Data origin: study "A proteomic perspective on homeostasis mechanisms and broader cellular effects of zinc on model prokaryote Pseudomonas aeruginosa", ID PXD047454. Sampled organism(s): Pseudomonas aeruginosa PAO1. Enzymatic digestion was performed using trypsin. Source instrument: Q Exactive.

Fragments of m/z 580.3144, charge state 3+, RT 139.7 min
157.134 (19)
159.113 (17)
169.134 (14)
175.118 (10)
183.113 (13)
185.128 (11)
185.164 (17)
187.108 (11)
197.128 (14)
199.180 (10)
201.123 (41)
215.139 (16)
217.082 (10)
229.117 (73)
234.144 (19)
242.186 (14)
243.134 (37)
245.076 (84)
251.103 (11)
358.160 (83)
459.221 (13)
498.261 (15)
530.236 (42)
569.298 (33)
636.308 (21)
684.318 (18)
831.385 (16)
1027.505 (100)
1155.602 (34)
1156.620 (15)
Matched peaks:
234.144 → y2 +SK
684.318 → y6
831.385 → y7 +F
1027.505 → y9 +PV
1155.602 → y10 +K
229.117 → b2 +ID
358.160 → b3 +E
201.123 → a2
169.134 → internal-PV-28
197.128 → internal-PV
215.139 → internal-EL-28
217.082 → internal-DE-28
242.186 → internal-IK
243.134 → internal-EL
245.076 → internal-DE
459.221 → internal-PVFD
Likeliest peptide: IDELIKPVFDAYTSK
Assignment confidence: 99%
Elemental formula: C81H127N17O25
Precursor error: +1.4 ppm
Source protein: Probable binding protein component of ABC iron transporter PA5217 (PA5217, Q9HTX3)
Residues whose order the peaks leave open: I1-D2, P7-V8, D10-T13, S14-K15